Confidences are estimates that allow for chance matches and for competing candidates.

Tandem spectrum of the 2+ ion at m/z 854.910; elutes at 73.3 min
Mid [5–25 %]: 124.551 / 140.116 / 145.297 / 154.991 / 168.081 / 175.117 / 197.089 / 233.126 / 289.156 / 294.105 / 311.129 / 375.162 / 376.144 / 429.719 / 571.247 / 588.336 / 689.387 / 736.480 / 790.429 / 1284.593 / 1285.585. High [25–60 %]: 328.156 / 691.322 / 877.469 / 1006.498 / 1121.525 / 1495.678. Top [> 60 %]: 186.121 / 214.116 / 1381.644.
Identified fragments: y1 175.117, y2 289.156, y5 588.336, y6 689.387, y7 790.429, y8 877.469, y9 1006.498, y10 1121.525, y11 1284.593, y12 1381.644, y12^2 691.322, y13 1495.678, b2 214.116, b3 328.156, b2-NH3 197.089, b3-NH3 311.129, b5-NH3 571.247, a2 186.121, int. NPY 375.162, int. PYD 376.144
Shortlist:
  NVNPYDESTTSLVNR [0.99]
Modifications: none
Molecular formula: C71H113N21O28
Calculated monoisotopic mass: 1707.8064 Da
Observed mass: 1707.805 Da
Residues whose order the peaks leave open: N1-V2, S11-V13

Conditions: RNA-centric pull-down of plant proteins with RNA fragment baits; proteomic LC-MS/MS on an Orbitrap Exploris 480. Sample details: organism: Nicotiana benthamiana. Protease: trypsin. Which instrument and fragmentation? Orbitrap Exploris 480 and HCD.